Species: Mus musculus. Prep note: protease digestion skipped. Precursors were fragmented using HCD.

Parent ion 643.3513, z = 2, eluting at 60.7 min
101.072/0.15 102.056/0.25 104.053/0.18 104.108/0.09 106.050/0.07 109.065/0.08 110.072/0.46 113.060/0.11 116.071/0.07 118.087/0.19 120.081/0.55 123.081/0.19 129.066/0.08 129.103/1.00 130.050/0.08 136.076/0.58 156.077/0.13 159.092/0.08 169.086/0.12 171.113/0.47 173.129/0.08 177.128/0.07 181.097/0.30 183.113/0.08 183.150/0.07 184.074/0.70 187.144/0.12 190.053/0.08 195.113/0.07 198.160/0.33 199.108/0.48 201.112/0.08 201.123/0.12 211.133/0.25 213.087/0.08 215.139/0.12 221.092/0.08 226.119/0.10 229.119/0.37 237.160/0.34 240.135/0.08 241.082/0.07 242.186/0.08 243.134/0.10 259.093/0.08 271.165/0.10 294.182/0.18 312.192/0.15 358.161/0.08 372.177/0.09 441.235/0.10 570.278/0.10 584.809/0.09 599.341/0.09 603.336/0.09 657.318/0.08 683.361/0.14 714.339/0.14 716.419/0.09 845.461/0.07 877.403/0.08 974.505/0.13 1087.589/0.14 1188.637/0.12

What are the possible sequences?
{"PTLEELKVEEV": "99%"}

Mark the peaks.
118.087	y1
603.336	y5
716.419	y6
845.461	y7
974.505	y8
1087.589	y9
1188.637	y10
199.108	b2
312.192	b3
441.235	b4
570.278	b5
683.361	b6
584.809	b10^2
229.119	y2-H2O
358.161	y3-H2O
181.097	b2-H2O
294.182	b3-H2O
171.113	a2
372.177	internal LEE
102.056	imm E

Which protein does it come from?
NADH dehydrogenase [ubiquinone] 1 alpha subcomplex subunit 8 (Ndufa8, Q9DCJ5), residues 8 to 18.

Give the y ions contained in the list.
y1, y5, y6, y7, y8, y9 and y10.